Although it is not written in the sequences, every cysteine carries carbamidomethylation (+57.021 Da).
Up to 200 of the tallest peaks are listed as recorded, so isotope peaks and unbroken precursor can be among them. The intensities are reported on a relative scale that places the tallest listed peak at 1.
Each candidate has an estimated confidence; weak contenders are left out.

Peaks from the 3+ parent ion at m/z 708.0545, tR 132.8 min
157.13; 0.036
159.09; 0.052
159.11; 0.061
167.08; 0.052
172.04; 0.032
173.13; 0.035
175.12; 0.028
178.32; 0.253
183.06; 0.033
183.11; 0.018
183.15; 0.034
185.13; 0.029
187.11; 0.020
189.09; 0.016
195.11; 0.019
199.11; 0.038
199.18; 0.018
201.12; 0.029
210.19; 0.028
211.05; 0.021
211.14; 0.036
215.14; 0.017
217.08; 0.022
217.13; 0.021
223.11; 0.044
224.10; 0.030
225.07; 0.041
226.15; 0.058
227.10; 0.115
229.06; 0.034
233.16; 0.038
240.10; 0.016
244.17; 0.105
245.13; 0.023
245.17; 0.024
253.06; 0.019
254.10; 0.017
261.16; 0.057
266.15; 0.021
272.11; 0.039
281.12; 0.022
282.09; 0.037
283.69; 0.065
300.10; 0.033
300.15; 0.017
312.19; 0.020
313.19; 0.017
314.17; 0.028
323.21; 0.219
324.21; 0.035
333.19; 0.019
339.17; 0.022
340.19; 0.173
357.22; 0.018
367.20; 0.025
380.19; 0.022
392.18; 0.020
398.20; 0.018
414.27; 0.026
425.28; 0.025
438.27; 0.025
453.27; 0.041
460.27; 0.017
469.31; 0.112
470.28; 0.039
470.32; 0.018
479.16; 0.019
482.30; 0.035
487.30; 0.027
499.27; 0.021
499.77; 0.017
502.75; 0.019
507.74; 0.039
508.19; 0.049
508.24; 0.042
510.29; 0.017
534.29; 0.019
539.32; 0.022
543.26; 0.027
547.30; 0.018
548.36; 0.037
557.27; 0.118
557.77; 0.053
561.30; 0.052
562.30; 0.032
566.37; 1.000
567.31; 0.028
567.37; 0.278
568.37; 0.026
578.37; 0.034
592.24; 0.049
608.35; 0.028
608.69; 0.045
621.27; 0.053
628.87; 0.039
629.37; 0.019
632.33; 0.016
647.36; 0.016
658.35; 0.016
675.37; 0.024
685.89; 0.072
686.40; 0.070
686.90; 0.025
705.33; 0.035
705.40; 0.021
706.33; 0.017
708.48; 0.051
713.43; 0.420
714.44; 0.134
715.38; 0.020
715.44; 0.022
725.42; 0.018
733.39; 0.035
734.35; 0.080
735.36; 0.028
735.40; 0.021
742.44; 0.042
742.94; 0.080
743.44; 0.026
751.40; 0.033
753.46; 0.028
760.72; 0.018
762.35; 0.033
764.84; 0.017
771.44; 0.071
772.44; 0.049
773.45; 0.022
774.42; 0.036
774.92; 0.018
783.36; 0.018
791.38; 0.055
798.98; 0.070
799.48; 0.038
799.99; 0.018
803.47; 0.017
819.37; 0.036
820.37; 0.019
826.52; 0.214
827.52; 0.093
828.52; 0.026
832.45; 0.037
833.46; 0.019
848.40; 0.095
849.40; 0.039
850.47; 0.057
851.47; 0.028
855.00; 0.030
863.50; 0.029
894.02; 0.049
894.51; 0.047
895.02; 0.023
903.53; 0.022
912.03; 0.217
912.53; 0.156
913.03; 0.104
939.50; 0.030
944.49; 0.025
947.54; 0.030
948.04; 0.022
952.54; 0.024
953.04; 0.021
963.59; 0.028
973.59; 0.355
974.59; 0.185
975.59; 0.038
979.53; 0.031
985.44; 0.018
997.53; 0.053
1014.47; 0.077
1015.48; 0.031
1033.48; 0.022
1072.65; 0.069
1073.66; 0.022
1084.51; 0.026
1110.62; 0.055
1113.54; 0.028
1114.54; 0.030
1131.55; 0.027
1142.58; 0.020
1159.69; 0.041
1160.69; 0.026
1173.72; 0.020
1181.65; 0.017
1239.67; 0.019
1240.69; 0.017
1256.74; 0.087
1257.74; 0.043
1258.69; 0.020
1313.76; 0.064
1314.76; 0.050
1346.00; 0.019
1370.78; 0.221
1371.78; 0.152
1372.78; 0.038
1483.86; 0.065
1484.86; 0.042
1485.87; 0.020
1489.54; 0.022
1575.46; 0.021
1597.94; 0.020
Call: CPPGNILGGPSVFIFPPKPK 99%
Mods: only the fixed ones | Chemical formula: C101H156N24O24S | Calculated mass: 2121.1445 Da | Precursor mass error: -1.3 ppm | Explained intensity: 49% | Backbone bonds with an ion: 13 of 19 | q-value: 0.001 | Measured neutral mass: 2121.142 Da
Peak annotations: internal SV-28 (159.11) | internal SV (187.11) | internal PP (195.11) | internal FP-28 (217.13) | y_2-18 (226.15) | internal FI-28 (233.16) | y_2 (244.17) | internal FP (245.13) | y_2 13C (245.17) | internal FI (261.16) | y_5^2 (283.69) | internal PPK (323.21) | internal PPK 13C (324.21) | y_6^2 (357.22) | y_4 (469.31) | internal FPPK (470.28) | y_4 13C (470.32) | y_8^2 (487.30) | y_5 (566.37) | y_5 13C (567.37) | y_5 13C2 (568.37) | y_11^2 (628.87) | y_11^2 13C (629.37) | y_13^2 (685.89) | y_13^2 13C (686.40) | y_13^2 13C2 (686.90) | y_6 (713.43) | y_6 13C (714.44) | y_6 13C2 (715.44) | y_14^2 (742.44) | y_15^2 (798.98) | y_15^2 13C (799.48) | y_15^2 13C2 (799.99) | y_7 (826.52) | y_7 13C (827.52) | y_7 13C2 (828.52) | y_8 (973.59) | y_8 13C (974.59) | y_8 13C2 (975.59) | b_19-18^2 (979.53) | b_11-17 (1033.48) | y_9 (1072.65) | y_9 13C (1073.66) | y_10 (1159.69) | y_10 13C (1160.69) | y_11 (1256.74) | y_11 13C (1257.74) | y_12 (1313.76) | y_12 13C (1314.76) | y_13 (1370.78) | y_13 13C (1371.78) | y_13 13C2 (1372.78) | y_14 (1483.86) | y_14 13C (1484.86) | y_14 13C2 (1485.87)

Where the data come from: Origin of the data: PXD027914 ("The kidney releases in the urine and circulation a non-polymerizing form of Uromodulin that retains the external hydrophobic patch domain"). In terms of species, the sample is from Homo sapiens. Sample details: method: Orbitrap Fusion Lumos, trypsin digest, EThcD. Cleavage enzyme: trypsin. MS/MS fragmentation: HCD.